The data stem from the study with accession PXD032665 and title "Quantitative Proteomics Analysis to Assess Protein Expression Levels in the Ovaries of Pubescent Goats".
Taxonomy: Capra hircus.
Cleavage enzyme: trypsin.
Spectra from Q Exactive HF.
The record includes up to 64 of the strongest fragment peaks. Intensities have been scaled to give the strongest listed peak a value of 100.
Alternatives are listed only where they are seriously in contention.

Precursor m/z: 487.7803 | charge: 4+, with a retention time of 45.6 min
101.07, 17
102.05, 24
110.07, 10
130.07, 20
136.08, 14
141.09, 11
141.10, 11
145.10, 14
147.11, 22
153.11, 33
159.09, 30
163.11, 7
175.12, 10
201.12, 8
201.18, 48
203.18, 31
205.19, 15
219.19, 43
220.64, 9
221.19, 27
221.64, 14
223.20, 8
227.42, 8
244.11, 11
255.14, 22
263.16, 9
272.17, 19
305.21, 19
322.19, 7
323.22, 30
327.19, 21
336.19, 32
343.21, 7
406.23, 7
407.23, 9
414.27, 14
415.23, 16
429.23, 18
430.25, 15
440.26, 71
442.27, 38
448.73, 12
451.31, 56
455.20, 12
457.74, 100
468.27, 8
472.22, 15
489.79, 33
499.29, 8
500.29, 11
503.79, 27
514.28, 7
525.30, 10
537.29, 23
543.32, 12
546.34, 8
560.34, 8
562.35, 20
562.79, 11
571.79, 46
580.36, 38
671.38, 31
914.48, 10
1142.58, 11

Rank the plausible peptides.
[+304.2054]-HTQWGIDILEK[+304.2054]
P(correct): 99%

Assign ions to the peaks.
457.74 -> b5²⁺ | 451.31 -> y1 | 571.79 -> b7²⁺ | 580.36 -> y2 | 442.27 -> b1 | 336.19 -> b3²⁺ | 671.38 -> b3 | 159.09 -> immonium W | 102.05 -> immonium E | 327.19 -> b3-H2O²⁺ | 562.35 -> y2-H2O | 305.21 -> cleaved tag | 429.23 -> b4²⁺ | 101.07 -> immonium Q | 472.22 -> int(WGID) | 221.64 -> b1²⁺ | 414.27 -> a1 | 543.32 -> b2 | 448.73 -> b5-H2O²⁺ | 1142.58 -> b7 | 562.79 -> b7-H2O²⁺ | 244.11 -> int(WG) | 525.30 -> b2-H2O | 914.48 -> b5 | 110.07 -> immonium H | 263.16 -> b2-H2O²⁺ | 546.34 -> y7²⁺ | 514.28 -> b6²⁺

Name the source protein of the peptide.
Formin binding protein 1 (FNBP1, A0A452GBF9), residues 18 to 28.

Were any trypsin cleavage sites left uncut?
Missed sites: 0.

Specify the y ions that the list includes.
y1, y2 and y7.